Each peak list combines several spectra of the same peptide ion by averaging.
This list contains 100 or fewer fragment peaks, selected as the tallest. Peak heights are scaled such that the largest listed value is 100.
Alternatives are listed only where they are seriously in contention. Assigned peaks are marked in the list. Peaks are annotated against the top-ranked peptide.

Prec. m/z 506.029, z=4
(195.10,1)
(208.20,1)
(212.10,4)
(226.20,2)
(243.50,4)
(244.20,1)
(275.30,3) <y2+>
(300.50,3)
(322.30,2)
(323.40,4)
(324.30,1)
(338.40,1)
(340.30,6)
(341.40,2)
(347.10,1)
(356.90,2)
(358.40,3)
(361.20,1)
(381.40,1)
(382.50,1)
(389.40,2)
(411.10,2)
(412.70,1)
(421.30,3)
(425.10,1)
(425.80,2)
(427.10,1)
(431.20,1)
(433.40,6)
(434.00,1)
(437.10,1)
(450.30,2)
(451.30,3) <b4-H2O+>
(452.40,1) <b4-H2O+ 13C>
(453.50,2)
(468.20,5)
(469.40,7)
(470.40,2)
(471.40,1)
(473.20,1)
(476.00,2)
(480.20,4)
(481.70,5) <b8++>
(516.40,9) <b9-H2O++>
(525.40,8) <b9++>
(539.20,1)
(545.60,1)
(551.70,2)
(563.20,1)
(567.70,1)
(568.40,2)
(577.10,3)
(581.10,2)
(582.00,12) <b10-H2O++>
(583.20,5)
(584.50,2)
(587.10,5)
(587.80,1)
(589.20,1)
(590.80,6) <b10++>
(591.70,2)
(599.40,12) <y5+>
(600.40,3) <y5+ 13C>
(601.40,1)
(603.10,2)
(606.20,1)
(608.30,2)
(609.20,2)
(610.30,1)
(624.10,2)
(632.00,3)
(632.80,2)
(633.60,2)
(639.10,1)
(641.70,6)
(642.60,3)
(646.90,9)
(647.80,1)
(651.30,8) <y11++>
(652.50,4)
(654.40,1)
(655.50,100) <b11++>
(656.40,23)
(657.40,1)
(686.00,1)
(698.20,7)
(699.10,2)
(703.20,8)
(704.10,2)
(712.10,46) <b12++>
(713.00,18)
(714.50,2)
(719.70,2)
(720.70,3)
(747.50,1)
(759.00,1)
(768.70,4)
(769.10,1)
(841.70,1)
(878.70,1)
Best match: RVVNNHELSMEIIPNKK (confidence 99%)
Modifications: none; Calculated monoisotopic mass: 2020.0888 Da

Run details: The sample derives from Schizosaccharomyces pombe. The data were collected using CID fragmentation. The fragment scans are low resolution (about ±0.5 m/z).